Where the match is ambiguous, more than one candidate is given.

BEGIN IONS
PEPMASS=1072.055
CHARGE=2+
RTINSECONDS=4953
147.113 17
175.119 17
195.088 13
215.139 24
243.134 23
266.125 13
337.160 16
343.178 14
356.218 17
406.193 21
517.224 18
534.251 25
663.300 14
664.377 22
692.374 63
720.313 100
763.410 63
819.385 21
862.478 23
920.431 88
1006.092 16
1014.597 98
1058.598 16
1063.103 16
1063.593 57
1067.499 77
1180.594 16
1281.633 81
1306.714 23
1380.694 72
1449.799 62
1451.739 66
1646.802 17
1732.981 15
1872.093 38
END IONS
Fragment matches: {"y1 +K": 147.113, "y4 +GSD": 406.193, "y5 +Q": 534.251, "y6 +E": 663.300, "y7 +G": 720.313, "y8 +V": 819.385, "y9 +T": 920.431, "y10 +F": 1067.499, "y11 +I": 1180.594, "y12 +T": 1281.633, "y13 +V": 1380.694, "y14 +A": 1451.739, "b2 +EL": 243.134, "b3 +L": 356.218, "b7": 692.374, "b8 +A": 763.410, "b9 +V": 862.478, "y5-NH3": 517.224, "b11-H2O": 1058.598, "b13-H2O": 1306.714, "a2": 215.139, "a7": 664.377, "int GH": 195.088, "int AGH": 266.125, "int AAGH": 337.160}
Call: ELLAAGHAVTIFTVGEQGSDK
Est. probability: 0.99
Competing matches: none
Modifications: none
Elemental formula: C94H151N25O32
Matched intensity: 73%
Bond coverage: 14 of 20
Source protein: NAD-dependent epimerase/dehydratase domain-containing protein (KK1_006846, A0A151U4L8)
Organism: Cajanus cajan
Observed mass: 2142.095 Da

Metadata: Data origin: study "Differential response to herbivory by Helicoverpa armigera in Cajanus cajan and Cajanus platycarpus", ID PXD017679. The sample was prepared from Cajanus cajan. Sample conditions: material: leaf. Proteolysis: trypsin. The experiment used Q Exactive HF as its mass spectrometer.